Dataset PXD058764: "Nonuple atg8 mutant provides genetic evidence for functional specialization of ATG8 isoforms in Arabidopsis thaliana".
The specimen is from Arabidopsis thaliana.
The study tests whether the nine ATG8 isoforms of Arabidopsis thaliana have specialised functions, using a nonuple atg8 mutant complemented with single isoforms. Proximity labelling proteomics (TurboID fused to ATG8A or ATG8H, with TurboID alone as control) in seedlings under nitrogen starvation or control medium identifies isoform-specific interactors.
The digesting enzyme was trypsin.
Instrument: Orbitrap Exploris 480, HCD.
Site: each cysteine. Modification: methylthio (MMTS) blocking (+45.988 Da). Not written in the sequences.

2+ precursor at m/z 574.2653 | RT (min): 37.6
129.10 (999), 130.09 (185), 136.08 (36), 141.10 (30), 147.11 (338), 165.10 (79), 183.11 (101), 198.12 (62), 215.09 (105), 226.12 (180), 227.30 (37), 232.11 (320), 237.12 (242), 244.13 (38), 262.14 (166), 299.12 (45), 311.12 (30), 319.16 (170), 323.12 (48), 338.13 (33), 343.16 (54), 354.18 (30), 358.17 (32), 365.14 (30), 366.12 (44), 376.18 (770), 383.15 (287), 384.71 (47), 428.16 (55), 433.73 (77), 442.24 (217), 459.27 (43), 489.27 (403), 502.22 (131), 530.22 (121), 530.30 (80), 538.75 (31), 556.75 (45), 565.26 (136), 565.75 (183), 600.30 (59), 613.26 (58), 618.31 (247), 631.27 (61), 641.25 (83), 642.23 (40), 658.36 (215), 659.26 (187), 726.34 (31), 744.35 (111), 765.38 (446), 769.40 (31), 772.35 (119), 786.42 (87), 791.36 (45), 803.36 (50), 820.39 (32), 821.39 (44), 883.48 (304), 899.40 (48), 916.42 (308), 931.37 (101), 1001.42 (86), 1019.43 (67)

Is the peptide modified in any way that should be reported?
No modifications to list.

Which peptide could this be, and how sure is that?
KCFLFSGGDK (prob. 0.98)

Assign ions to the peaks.
129.10	y1-H2O
130.09	y1-NH3
147.11	y1
232.11	y5^2
244.13	y2-H2O
262.14	y2
319.16	y3
343.16	b5^2
358.17	y4-H2O
376.18	y4
565.26	precursor-H2O^2
565.75	precursor-NH3^2
772.35	b6
1001.42	b9
1019.43	y9